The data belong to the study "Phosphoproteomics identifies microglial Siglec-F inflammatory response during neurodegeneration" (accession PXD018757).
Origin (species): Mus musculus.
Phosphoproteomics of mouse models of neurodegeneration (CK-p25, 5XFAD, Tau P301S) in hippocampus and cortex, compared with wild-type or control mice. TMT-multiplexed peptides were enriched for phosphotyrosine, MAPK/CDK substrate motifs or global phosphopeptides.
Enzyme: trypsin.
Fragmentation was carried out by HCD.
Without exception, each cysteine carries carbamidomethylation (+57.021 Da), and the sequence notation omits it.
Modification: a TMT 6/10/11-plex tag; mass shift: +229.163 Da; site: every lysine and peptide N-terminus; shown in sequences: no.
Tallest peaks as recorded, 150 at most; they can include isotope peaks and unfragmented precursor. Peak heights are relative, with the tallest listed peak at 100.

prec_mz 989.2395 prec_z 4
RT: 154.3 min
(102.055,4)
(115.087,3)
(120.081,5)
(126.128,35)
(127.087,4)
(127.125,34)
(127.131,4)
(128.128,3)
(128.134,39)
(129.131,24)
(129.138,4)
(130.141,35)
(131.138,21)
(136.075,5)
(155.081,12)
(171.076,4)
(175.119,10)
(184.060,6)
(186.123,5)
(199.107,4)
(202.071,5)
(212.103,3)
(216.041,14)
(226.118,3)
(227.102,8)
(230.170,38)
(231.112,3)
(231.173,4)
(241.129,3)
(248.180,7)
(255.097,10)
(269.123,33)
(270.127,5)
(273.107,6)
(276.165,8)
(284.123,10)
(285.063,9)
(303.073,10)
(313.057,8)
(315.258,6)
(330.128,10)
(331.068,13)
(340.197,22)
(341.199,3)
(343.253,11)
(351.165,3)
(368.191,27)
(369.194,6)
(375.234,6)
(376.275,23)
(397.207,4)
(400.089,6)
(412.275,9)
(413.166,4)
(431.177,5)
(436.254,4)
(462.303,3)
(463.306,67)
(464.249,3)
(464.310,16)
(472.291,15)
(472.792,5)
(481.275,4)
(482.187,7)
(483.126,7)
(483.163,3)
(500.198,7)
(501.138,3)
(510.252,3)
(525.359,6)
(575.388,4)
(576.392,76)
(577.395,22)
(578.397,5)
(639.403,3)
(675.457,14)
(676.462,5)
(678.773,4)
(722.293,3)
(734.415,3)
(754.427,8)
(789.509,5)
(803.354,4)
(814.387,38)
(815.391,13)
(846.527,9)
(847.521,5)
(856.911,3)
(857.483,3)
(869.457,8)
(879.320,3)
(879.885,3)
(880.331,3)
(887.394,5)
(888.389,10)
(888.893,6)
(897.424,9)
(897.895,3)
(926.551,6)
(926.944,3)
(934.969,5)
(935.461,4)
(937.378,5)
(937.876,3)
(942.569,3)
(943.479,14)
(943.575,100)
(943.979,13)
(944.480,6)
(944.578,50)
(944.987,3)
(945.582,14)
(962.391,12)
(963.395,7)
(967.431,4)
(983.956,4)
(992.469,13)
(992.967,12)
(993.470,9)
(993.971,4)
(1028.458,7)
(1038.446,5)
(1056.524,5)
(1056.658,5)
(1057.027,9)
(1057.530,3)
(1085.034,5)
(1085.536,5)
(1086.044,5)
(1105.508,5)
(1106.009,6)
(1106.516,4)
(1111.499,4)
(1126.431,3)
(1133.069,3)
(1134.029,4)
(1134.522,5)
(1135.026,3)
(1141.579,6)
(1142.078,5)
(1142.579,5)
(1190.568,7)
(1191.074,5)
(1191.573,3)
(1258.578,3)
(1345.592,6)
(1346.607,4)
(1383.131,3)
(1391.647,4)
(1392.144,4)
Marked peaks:
- y1 +K, 376.275
- y2 +S, 463.306
- y3 +I, 576.392
- y4 +V, 675.457
- y5 +N, 789.509
- y6 +G, 846.527
- y7 +P, 943.575
- y7^2, 472.291
- y8 +L, 1056.658
- b1 +I, 343.253
- b2 +S(ph), 510.252
- b6, 967.431
- b13^2, 992.469
- b15^2 +PE, 1105.508
- b16^2 +G, 1134.029
- b17^2 +L, 1190.568
- y7-NH3, 926.551
- b2-H3PO4, 412.275
- b3-H3PO4, 525.359
- b4-H3PO4, 639.403
- b5-H3PO4, 754.427
- b6-H3PO4, 869.457
- b13-H3PO4^2, 943.479
- b13-NH3^2, 983.956
- b15-H3PO4^2, 1056.524
- b16-H3PO4^2, 1085.034
- b17-H3PO4^2, 1141.579
- a1, 315.258
- int(PG-CO), 127.087
- int(PG), 155.081
- int(PE-CO), 199.107
- int(NP), 212.103
- int(PE), 227.102
- int(PGN), 269.123
- int(PEG), 284.123
- int(SY(ph)-CO), 303.073
- int(SY(ph)-H2O), 313.057
- int(SY(ph)), 331.068
- int(PGNV), 368.191
- int(PEGL), 397.207
- int(PGNVI), 481.275
- E immonium, 102.055
- Y immonium, 136.075
- Y(ph) immonium, 216.041
- whole tag, 230.170
- reporter ion, 126.128
- reporter ion, 127.125
- reporter ion, 127.131
- reporter ion, 128.128
- reporter ion, 128.134
- reporter ion, 129.131
- reporter ion, 129.138
- reporter ion, 130.141
- reporter ion, 131.138
- whole tag M+1, 231.173
- int(PGN) M+1, 270.127
- int(PGNV) M+1, 369.194
- y2 M+1, 464.310
- y7^2 M+1, 472.792
- y3 M+1, 577.395
- y3 M+2, 578.397
- y4 M+1, 676.462
- b13-H3PO4^2 M+1, 943.979
- b13-H3PO4^2 M+2, 944.480
- y7 M+1, 944.578
- b13-H3PO4^2 M+3, 944.987
- y7 M+2, 945.582
- b13^2 M+1, 992.967
- b13^2 M+2, 993.470
- b13^2 M+3, 993.971
- b15-H3PO4^2 M+1, 1057.027
- b15-H3PO4^2 M+2, 1057.530
- b16-H3PO4^2 M+1, 1085.536
- b16-H3PO4^2 M+2, 1086.044
- b15^2 M+1, 1106.009
- b15^2 M+2, 1106.516
- b16^2 M+1, 1134.522
- b16^2 M+2, 1135.026
- b17-H3PO4^2 M+1, 1142.078
- b17-H3PO4^2 M+2, 1142.579
- b17^2 M+1, 1191.074
- b17^2 M+2, 1191.573
Best candidate: IS(ph)LNDDEEEKGTNPEGLSY(ph)STLPGNVISK
Estimated probability: 60%
Could also be: IS(ph)LNDDEEEKGTNPEGLSYS(ph)TLPGNVISK (20%); IS(ph)LNDDEEEKGTNPEGLS(ph)YSTLPGNVISK (10%); IS(ph)LNDDEEEKGTNPEGLSYST(ph)LPGNVISK (5%)
Too few site-determining ions to place the modification firmly.
Precursor neutral mass: 3952.929 Da